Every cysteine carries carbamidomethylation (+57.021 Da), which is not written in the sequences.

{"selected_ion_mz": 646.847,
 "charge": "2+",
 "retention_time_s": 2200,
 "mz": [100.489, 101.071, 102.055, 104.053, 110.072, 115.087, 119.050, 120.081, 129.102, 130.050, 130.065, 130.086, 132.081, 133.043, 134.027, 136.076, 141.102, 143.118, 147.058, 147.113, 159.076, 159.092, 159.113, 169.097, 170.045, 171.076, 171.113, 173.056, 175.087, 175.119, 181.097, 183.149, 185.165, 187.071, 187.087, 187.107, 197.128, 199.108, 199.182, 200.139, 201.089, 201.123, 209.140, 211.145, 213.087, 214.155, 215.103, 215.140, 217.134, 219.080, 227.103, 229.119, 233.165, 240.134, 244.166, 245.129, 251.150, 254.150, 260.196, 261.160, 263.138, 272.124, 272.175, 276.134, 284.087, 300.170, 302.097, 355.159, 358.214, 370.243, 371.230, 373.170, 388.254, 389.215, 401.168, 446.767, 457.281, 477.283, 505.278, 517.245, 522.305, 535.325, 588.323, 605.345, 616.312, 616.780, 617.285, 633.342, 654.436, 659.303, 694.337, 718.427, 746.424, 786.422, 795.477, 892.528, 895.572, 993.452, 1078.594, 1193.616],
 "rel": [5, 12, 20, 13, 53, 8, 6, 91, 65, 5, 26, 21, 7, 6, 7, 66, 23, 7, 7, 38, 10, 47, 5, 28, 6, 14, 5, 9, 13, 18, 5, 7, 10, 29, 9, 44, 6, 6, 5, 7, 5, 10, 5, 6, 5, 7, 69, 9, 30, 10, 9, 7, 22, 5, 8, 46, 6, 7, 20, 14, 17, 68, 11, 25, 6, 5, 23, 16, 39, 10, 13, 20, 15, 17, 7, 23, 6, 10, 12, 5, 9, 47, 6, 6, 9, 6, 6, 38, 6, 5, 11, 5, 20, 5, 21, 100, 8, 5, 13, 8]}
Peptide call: VN[Deamidated]GEPFIFQIK
How sure: 99%
Modified residues: deamidation on N2 | Share of listed intensity explained: 49% | Cleavages seen: 9 of 10 | Neutral mass: 1291.679 Da | Order not shown by the fragments: F6-I7
Ion assignments:
147.11: y1
260.20: y2
388.25: y3
535.33: y4
795.48: y6
892.53: y7
446.77: y7^2
1078.59: y9
1193.62: y10
215.10: b2
272.12: b3
401.17: b4
129.10: y1-H2O
130.09: y1-NH3
370.24: y3-H2O
371.23: y3-NH3
187.11: a2
373.17: a4
284.09: internal N[Deamidated]GE-H2O
302.10: internal N[Deamidated]GE
358.21: internal PFI
505.28: internal PFIF
633.34: internal PFIFQ
746.42: internal PFIFQI
101.07: imm. Q
102.06: imm. E
120.08: imm. F

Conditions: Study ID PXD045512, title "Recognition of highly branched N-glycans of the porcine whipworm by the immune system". The biological material was derived from Trichuris suis. Proteins were subjected to digestion with trypsin. Instrument: Q Exactive.